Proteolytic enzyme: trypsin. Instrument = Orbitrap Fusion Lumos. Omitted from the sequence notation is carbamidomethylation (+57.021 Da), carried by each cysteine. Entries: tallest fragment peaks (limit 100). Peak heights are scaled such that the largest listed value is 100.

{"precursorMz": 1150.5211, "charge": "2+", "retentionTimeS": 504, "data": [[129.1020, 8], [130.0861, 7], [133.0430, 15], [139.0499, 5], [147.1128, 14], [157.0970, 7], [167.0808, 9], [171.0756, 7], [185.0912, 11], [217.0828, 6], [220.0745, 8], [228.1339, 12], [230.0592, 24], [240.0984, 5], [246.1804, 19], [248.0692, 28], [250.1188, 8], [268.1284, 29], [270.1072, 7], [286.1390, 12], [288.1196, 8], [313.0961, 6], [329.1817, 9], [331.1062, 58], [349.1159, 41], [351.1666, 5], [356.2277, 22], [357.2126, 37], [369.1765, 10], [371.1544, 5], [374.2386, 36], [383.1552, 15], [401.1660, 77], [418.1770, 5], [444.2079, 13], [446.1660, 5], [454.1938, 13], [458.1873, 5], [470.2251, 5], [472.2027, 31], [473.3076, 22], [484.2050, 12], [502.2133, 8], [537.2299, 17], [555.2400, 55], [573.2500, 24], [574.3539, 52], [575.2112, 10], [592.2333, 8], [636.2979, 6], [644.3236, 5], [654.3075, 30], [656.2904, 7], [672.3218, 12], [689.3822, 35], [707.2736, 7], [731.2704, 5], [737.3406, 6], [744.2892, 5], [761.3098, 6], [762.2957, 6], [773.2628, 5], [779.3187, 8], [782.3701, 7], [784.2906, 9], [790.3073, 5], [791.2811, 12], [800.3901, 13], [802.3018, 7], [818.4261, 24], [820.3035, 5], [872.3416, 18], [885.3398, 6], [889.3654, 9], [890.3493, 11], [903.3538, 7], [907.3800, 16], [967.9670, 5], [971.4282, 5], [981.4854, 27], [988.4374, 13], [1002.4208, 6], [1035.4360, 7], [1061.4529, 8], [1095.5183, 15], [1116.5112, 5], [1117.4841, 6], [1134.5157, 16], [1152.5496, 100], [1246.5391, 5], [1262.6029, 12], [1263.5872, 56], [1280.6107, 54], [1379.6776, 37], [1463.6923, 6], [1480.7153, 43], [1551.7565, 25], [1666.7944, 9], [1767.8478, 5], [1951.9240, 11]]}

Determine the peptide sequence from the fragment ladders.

A neutral mass of 2299.028 Da follows from the precursor at m/z 1150.5211 with charge 2+.

Starting from water plus a proton (19.018), the y series reads from the C-terminus:
y1 147.1128: +128.0950 = K
y2 246.1804: +99.0676 = V
y3 374.2386: +128.0582 = Q
y4 473.3076: +99.0690 = V
y5 574.3539: +101.0463 = T
y6 689.3822: +115.0283 = D
y7 818.4261: +129.0439 = E
y8 981.4854: +163.0593 = Y
y9 1095.5183: +114.0329 = N
y10 1152.5496: +57.0313 = G
y11 1280.6107: +128.0611 = Q
y12 1379.6776: +99.0669 = V
y13 1480.7153: +101.0377 = T
y14 1551.7565: +71.0412 = A
y15 1666.7944: +115.0379 = D
y16 1767.8478: +101.0534 = T
y18 1951.9240: +184.0762 = a gap that may be P + S (this step gives no order)
MH+ - last y ion: 348.11 = a stretch of undetermined residues

b ladder (N-terminus first), start = proton (1.007):
b2 248.0692: +247.0619 = a gap that may be C(+57.02) + S (this step gives no order)
b3 349.1159: +101.0467 = T
b4 446.1660: +97.0501 = P
b ion 820.3035: +374.1375 = a stretch of undetermined residues

Joining the ladders at b 446.1660 and y 1767.8478: 87.03 = S

That gives [gap 247.0619]TPSTDATVQGNYEDTVQVK; these steps do not settle the rest.

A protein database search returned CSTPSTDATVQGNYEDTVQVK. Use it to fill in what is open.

Gap 247.0619 -> C(cam)S (247.063)
Calculated mass 2299.027 Da; observed 2299.028 Da.

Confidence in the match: 0.99
Fragment annotation: y1 +K (147.1128); y2 +V (246.1804); y3 +Q (374.2386); y4 +V (473.3076); y5 +T (574.3539); y6 +D (689.3822); y7 +E (818.4261); y8 +Y (981.4854); y9 +N (1095.5183); y10 +G (1152.5496); y11 +Q (1280.6107); y12 +V (1379.6776); y13 +T (1480.7153); y14 +A (1551.7565); y15 +D (1666.7944); y16 +T (1767.8478); y18 +PS (1951.9240); b2 +CS (248.0692); b3 +T (349.1159); b4 +P (446.1660); b8 (820.3035); y1-H2O (129.1020); y1-NH3 (130.0861); y3-H2O (356.2277); y3-NH3 (357.2126); y11-H2O (1262.6029); y11-NH3 (1263.5872); y13-NH3 (1463.6923); b2-H2O (230.0592); b3-H2O (331.1062); b7-H2O (731.2704); b8-H2O (802.3018); b9-H2O (903.3538); b10-H2O (1002.4208); a1 (133.0430); a2 (220.0745); a4 (418.1770); int(PS-CO) (157.0970); int(PS-H2O) (167.0808); int(PS) (185.0912); int(TD) (217.0828); int(VQ) (228.1339); int(STP-H2O) (268.1284); int(TDA-H2O) (270.1072); int(STP) (286.1390); int(TDA) (288.1196); int(TVQ) (329.1817); int(PSTD) (401.1660); int(DTVQ) (444.2079); int(PSTDA) (472.2027); int(PSTDAT) (573.2500)